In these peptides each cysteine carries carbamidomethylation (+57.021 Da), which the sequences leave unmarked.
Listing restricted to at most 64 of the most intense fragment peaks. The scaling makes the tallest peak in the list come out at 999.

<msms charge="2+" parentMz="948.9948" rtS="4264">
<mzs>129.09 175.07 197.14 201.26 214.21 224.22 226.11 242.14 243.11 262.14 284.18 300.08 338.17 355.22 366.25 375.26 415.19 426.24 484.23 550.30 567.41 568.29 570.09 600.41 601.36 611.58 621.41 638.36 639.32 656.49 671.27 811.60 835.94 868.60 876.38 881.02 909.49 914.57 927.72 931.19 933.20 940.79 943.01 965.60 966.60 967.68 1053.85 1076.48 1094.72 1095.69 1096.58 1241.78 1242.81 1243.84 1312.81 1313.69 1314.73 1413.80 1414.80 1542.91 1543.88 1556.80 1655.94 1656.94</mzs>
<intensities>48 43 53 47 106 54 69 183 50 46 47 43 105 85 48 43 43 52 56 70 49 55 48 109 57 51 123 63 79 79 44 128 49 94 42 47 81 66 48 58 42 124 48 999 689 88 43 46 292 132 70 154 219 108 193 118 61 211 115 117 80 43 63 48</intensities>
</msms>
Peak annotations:
965.60 y9
966.60 y9 13C
1094.72 y10
1413.80 y13
1312.81 y12
242.14 b2
1241.78 y11
1095.69 y10 13C
811.60 y7
621.41 y11 2+
1313.69 y12 13C
1542.91 y14
1414.80 y13 13C
600.41 y5
214.21 a2
868.60 y8
355.22 b3
1543.88 y14 13C
656.49 b6
639.32 b6-NH3
914.57 b8-H2O
1655.94 y15
638.36 b6-H2O
601.36 y5 13C
568.29 b5-NH3
224.22 b2-H2O
567.41 b5-H2O
1656.94 y15 13C
262.14 y2
375.26 y3
Best hit: QLLETAFEPGPNPQLSR
Probability: 0.99
Modifications: none; Calculated monoisotopic mass: 1895.9741 Da; Precursor mass error: +0.5 ppm; Taxon: Toxoplasma gondii; Neutral mass: 1895.975 Da; Residues the ladder does not order: Q1-L2, P11-N12, P13-Q14, S16-R17

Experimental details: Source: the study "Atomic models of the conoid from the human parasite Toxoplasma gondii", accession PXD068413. The material is from Toxoplasma gondii. Digested with trypsin. What were the spectra measured on? Orbitrap Eclipse. Fragment m/z values are accurate only to about 0.5.